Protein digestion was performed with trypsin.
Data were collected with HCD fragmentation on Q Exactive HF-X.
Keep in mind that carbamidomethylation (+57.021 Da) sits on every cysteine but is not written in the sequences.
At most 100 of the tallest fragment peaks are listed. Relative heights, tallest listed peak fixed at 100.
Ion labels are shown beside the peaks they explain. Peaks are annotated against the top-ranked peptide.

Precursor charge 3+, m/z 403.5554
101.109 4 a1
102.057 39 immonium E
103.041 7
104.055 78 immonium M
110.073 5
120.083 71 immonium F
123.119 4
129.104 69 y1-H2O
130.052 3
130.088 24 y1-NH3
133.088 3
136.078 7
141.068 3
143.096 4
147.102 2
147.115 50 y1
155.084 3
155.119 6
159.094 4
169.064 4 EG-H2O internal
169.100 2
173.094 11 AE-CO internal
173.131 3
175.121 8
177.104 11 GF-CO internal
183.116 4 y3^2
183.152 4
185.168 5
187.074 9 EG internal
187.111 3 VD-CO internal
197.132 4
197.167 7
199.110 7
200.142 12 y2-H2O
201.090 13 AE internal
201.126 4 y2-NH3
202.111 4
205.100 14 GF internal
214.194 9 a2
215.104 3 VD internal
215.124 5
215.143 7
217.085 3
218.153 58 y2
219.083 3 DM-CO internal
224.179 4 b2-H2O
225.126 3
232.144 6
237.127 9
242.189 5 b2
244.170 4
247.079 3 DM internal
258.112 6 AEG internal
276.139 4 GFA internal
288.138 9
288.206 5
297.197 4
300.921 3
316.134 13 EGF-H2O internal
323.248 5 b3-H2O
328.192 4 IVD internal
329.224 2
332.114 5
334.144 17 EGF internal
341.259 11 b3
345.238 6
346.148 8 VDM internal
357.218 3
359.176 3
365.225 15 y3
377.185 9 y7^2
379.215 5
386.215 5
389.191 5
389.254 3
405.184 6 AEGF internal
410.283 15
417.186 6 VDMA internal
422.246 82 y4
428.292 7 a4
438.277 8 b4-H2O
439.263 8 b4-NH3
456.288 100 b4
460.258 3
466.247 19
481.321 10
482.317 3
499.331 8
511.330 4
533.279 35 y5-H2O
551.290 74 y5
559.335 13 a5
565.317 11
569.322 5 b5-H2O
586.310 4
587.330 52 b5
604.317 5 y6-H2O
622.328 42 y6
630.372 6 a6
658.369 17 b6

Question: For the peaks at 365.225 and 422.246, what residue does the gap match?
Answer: A gap of 57.021 fits glycine (G), residue mass 57.021.

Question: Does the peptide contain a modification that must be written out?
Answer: The answer is no.

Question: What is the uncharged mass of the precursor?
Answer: Using (m/z − 1.00728) × 3, the mass is 1207.644 Da.

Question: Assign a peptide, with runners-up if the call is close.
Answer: KIVDMAEGFAK
Match probability: 99%

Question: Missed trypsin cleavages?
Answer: 1: after K1.

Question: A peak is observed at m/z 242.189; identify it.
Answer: The signal at m/z 242.189 corresponds to b2, namely the first 2 residues (KI), charge 1+.

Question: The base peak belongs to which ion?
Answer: m/z 456.288 = b4; the first 4 residues (KIVD), charge 1+.